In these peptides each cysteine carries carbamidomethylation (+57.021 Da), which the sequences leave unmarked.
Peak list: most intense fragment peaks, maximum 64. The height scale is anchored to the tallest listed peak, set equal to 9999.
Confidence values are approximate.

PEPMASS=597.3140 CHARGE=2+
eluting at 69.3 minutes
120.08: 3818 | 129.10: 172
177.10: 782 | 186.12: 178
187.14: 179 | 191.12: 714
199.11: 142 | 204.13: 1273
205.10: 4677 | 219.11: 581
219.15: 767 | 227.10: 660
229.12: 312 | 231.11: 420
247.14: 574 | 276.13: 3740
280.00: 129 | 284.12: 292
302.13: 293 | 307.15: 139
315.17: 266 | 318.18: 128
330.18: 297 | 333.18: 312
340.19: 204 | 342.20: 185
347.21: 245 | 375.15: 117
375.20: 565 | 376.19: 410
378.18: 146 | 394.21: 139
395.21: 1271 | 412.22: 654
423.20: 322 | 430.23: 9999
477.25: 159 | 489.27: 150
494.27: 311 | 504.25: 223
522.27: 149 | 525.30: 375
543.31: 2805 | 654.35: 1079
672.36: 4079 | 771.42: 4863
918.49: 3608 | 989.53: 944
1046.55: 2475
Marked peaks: {"204.13": "y2 +GK", "333.18": "y3 +E", "430.23": "y4 +P", "543.31": "y5 +L", "672.36": "y6 +E", "771.42": "y7 +V", "918.49": "y8 +F", "989.53": "y9 +A", "1046.55": "y10 +G", "205.10": "b2 +FG", "276.13": "b3 +A", "423.20": "b4 +F", "522.27": "b5 +V", "129.10": "y1-H2O", "186.12": "y2-H2O", "315.17": "y3-H2O", "412.22": "y4-H2O", "525.30": "y5-H2O", "654.35": "y6-H2O", "177.10": "a2", "395.21": "a4", "494.27": "a5", "191.12": "int(AF-CO)", "199.11": "int(PE-CO)", "219.11": "int(AF)", "219.15": "int(FV-CO)", "227.10": "int(PE)", "229.12": "int(VE)", "247.14": "int(FV)", "284.12": "int(PEG)", "318.18": "int(AFV)", "340.19": "int(ELP)", "342.20": "int(VEL)", "375.20": "int(GAFV)", "376.19": "int(FVE)", "489.27": "int(FVEL)", "120.08": "imm F"}
Possible identities: {"FGAFVELPEGK": "99%"}
Modifications: none
Precursor mass error: +0.5 ppm
Backbone bonds with an ion: 9 of 10
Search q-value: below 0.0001
Neutral mass: 1192.613 Da
Order not fixed by the main ion series: G10-K11

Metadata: The sample comes from Staphylococcus aureus. The proteins had been digested by trypsin. Run on Orbitrap Fusion Lumos.